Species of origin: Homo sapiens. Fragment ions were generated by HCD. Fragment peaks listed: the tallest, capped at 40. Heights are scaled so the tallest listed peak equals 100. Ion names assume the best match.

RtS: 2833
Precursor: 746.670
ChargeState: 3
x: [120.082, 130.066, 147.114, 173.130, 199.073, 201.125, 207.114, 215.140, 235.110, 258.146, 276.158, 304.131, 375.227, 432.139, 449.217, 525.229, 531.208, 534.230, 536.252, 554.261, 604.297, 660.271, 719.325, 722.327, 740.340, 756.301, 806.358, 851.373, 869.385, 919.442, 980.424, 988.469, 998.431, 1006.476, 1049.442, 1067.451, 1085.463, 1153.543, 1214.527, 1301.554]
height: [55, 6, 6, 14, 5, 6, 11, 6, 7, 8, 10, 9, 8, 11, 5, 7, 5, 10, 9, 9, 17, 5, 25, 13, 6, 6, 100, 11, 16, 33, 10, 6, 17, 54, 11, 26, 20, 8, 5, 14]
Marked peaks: 120.08 (imm(F)), 147.11 (y(1)+), 173.13 (IS-CO internal), 201.13 (IS internal), 207.11 (SF-CO internal), 215.14 (a(2)+), 235.11 (SF internal), 258.15 (y(2)-H2O+), 276.16 (y(2)+), 375.23 (y(3)+), 432.14 (SDND internal), 449.22 (b(4)-H2O+), 534.23 (b(9)-H2O++), 536.25 (b(5)-H2O+), 554.26 (b(5)+), 604.30 (y(5)+), 719.33 (y(6)+), 722.33 (b(6)-H2O+), 740.34 (b(6)+), 806.36 (y(7)+), 851.37 (b(7)-H2O+), 869.39 (b(7)+), 919.44 (y(8)+), 980.42 (b(8)-H2O+), 988.47 (y(9)-H2O+), 998.43 (b(8)+), 1006.48 (y(9)+), 1067.45 (b(9)-H2O+), 1085.46 (b(9)+), 1153.54 (y(10)+), 1214.53 (b(10)-H2O+), 1301.55 (b(11)-H2O+)
Putative peptide: Q[+0.9840]ISHSWEESFSLSDNDVEK
Est. probability: 99%
Runners-up: nothing close
Modifications: deamidation on Q1 | Matched intensity: 91% | Cleavages seen: 13 of 18 | Protein: PPP2R1A-PPP2R2A-interacting phosphatase regulator 1 (PABIR1, Q96E09) | Precursor neutral mass: 2236.988 Da